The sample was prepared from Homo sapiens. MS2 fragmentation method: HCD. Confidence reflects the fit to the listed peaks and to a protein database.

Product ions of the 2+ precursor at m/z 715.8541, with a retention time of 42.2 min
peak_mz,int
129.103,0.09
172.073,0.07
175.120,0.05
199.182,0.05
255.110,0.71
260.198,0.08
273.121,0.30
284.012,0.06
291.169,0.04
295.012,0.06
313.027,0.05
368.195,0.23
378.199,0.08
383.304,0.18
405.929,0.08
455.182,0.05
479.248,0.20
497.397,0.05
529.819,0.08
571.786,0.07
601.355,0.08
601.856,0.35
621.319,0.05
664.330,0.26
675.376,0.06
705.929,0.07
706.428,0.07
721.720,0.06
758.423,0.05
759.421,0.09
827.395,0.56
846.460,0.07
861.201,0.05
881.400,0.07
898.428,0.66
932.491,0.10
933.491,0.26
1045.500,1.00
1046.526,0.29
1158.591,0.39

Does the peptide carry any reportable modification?
Modifications to report: none.

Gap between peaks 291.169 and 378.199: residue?
A difference of 87.030 is observed; it matches serine (S), residue mass 87.032.

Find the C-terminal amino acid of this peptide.
Residue: lysine (K).

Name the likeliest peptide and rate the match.
1. NGTIFAYGQTSSGK | firm, 99%

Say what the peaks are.
m/z 129.10: y1-H2O
m/z 172.07: b2
m/z 255.11: b3-H2O
m/z 273.12: b3
m/z 291.17: y3
m/z 368.20: b4-H2O
m/z 378.20: y4
m/z 479.25: y5
m/z 621.32: y12-H2O²⁺
m/z 664.33: y7
m/z 827.40: y8
m/z 881.40: y9-NH3
m/z 898.43: y9
m/z 1045.50: y10
m/z 1158.59: y11

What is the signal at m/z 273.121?
The identity of the m/z 273.121 peak is b3: the first 3 residues (NGT), charge 1+.